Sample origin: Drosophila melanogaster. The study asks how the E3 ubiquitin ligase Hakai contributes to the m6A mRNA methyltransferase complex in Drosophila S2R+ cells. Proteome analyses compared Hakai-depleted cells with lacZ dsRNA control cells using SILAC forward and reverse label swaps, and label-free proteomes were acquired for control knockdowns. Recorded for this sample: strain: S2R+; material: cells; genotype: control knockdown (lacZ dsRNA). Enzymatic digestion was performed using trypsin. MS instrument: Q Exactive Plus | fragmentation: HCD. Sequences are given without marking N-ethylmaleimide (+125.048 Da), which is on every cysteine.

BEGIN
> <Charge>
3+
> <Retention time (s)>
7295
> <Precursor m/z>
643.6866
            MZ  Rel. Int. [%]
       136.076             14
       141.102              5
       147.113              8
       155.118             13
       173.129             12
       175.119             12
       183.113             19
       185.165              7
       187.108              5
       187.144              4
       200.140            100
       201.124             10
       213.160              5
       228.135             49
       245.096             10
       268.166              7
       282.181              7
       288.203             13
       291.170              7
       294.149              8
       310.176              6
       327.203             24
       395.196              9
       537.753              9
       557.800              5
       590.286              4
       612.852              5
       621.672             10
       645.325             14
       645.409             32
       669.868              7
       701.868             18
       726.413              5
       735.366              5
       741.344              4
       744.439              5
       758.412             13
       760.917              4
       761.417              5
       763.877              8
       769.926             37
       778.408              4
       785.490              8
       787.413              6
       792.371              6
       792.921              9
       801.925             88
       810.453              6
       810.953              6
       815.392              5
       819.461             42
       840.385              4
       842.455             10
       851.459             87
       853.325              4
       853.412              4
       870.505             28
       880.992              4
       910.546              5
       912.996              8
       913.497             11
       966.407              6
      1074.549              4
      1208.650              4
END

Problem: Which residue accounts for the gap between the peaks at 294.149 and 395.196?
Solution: Gap: 101.047 | Match: threonine (T) | Residue mass: 101.048

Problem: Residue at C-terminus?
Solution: That is lysine (K).

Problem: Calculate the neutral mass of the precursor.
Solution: 1928.038 Da, found by subtracting 1.00728 from the m/z and multiplying the difference by 3.

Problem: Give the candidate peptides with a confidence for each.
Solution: NLVSLINVQRPYHTM[Oxidation]K, probability 99%

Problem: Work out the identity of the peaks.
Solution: 147.113 = y1, 294.149 = y2, 395.196 = y3, 792.371 = y6, 645.325 = y10^2, 701.868 = y11^2, 758.412 = y12^2, 801.925 = y13^2, 851.459 = y14^2, 228.135 = b2, 327.203 = b3, 669.868 = y11-CH4SO^2, 726.413 = y12-CH4SO^2, 769.926 = y13-CH4SO^2, 792.921 = y13-H2O^2, 819.461 = y14-CH4SO^2, 842.455 = y14-H2O^2, 310.176 = b3-NH3, 200.140 = a2, 173.129 = internal SL-CO, 183.113 = internal SL-H2O, 185.165 = internal LV-CO, 187.108 = internal VS, 201.124 = internal SL, 213.160 = internal LV, 136.076 = Y immonium

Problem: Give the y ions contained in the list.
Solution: y1, y2, y3, y6, y10, y11, y12, y13 and y14.

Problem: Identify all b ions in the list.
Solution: b2 and b3.

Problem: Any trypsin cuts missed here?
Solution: No.